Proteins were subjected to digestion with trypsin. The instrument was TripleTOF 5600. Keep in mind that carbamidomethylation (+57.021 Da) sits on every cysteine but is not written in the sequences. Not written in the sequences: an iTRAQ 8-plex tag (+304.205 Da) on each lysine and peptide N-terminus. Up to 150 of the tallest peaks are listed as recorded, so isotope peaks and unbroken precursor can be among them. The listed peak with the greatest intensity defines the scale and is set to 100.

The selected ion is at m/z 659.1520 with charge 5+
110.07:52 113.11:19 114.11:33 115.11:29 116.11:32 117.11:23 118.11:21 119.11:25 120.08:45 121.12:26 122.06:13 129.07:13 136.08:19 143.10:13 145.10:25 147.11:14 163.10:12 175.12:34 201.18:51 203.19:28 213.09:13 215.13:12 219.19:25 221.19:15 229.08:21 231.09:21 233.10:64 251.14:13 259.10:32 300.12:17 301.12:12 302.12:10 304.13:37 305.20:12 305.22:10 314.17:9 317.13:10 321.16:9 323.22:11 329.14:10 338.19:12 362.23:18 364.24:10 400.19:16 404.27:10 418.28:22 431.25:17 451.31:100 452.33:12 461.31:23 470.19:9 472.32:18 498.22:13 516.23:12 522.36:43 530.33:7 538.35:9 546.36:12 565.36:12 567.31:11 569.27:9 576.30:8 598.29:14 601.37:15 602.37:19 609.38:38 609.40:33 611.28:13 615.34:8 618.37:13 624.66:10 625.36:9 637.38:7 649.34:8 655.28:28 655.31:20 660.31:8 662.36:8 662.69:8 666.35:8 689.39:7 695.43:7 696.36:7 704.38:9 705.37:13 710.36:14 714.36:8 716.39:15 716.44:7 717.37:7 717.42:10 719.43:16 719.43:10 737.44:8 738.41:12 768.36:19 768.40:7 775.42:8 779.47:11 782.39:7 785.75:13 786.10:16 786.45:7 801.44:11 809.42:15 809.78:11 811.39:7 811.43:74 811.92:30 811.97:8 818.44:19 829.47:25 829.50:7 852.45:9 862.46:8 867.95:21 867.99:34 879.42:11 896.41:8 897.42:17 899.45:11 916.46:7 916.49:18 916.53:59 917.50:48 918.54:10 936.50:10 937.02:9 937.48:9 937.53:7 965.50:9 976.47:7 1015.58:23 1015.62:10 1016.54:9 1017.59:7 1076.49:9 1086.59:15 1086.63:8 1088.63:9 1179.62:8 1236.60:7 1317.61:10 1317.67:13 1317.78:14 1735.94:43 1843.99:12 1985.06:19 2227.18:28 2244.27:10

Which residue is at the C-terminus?
It is lysine (K).

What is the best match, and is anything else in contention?
* LQTSFGSDRIPDLHLLEQAEQSAK, probability 0.99

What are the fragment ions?
imm. H at 110.07; tag reporter at 113.11; tag reporter at 114.11; tag reporter at 115.11; tag reporter at 116.11; tag reporter at 117.11; tag reporter at 118.11; tag reporter at 119.11; tag reporter at 121.12; internal EQA at 329.14; y1 at 451.31; y2 at 522.36; b2 at 546.36; y3 at 609.38; b14+++ at 624.66; b15+++ at 662.36; b15+++ M+1 at 662.69; internal PDLHLL at 689.39; b10-H2O++ at 696.36; b10++ at 705.37; y4-H2O at 719.43; y4 at 737.44; b18+++ at 785.75; b19+++ at 809.42; b12++ at 811.43; b20+++ at 852.45; b13++ at 867.95; b14++ at 936.50; y6 at 937.53; b15 at 1985.06; b17 at 2227.18

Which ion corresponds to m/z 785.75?
m/z 785.75: b18+++, the first 18 residues (LQTSFGSDRIPDLHLLEQ), charge 3+.

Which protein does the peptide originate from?
Ribonuclease (Ahy_B03g063846, A0A444ZY78), residues 676 to 699; number of other genes with the same peptide: 1.

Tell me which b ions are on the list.
b2, b10, b12, b13, b14, b15, b17, b18, b19 and b20.

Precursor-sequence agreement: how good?
The deviation from the calculated m/z of 659.1617 is -14.7 ppm.